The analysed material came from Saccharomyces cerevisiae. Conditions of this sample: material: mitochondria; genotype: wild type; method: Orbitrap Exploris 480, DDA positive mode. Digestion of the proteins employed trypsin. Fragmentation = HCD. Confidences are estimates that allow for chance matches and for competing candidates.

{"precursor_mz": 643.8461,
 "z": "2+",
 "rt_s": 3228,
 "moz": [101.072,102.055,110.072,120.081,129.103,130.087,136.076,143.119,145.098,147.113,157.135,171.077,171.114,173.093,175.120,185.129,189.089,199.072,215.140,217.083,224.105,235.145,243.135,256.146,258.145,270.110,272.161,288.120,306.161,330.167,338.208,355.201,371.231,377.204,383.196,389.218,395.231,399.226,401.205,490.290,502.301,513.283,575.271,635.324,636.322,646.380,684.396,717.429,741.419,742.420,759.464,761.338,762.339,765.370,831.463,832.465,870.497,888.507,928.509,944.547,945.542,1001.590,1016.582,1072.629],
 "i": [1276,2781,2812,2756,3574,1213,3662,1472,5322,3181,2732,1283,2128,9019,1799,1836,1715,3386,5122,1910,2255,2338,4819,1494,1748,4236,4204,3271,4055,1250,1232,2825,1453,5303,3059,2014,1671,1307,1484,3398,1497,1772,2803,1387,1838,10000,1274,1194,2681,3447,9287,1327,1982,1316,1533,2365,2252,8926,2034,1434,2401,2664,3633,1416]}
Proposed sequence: YVPWGPPLETK
P(correct): 90%
PTMs: none | Monoisotopic mass: 1285.6707 Da | Share of listed intensity explained: 16% | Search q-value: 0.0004 | Protein: Proline dehydrogenase, mitochondrial (PUT1, P09368) | Residues: 430-440 | Taxon: Saccharomyces cerevisiae | Stretches of unproven order: Y1-W4, E9-T10
Matched peaks: immonium E (102.055), y1-H2O (129.103), y1-NH3 (130.087), immonium Y (136.076), y1 (147.113), a2 (235.145), y3 (377.204), y4 (490.290), y6 (684.396), y7 (741.419)